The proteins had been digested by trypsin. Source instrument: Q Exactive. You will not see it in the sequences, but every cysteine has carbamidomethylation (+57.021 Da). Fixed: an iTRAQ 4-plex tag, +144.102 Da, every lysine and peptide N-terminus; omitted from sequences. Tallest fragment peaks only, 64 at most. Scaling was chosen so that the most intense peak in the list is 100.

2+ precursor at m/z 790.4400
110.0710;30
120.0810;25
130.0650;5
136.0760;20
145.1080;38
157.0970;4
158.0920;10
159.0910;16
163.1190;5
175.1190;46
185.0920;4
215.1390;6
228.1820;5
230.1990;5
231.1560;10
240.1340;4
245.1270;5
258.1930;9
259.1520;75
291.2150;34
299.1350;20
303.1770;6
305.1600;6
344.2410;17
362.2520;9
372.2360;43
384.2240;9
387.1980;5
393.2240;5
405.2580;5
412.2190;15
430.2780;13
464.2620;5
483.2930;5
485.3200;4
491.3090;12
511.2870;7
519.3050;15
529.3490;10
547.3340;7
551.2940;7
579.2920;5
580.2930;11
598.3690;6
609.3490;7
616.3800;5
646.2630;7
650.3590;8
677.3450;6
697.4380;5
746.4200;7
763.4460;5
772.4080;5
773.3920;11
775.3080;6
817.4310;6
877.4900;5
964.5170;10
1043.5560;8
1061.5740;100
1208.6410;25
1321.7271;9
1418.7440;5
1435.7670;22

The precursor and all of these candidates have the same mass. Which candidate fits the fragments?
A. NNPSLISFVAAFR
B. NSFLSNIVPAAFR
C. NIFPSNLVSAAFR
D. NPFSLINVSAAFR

Which one? C, NIFPSNLVSAAFR. Matched ions (b and y): 5 for A, 5 for B, 15 for C and 8 for D.

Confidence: 0.99
Peak labels: 175.12 = y1, 393.22 = y3, 464.26 = y4, 551.29 = y5, 650.36 = y6, 763.45 = y7, 877.49 = y8, 964.52 = y9, 1061.57 = y10, 1208.64 = y11, 1321.73 = y12, 259.15 = b1, 372.24 = b2, 519.31 = b3, 817.43 = b6, 158.09 = y1-NH3, 305.16 = y2-NH3, 746.42 = y7-NH3, 1043.56 = y10-H2O, 231.16 = a1, 344.24 = a2, 491.31 = a3, 157.10 = int PS-CO, 185.09 = int PS, 245.13 = int FP, 299.14 = int PSN, 412.22 = int PSNL, 511.29 = int PSNLV, 120.08 = Imm-F, 145.11 = tag ion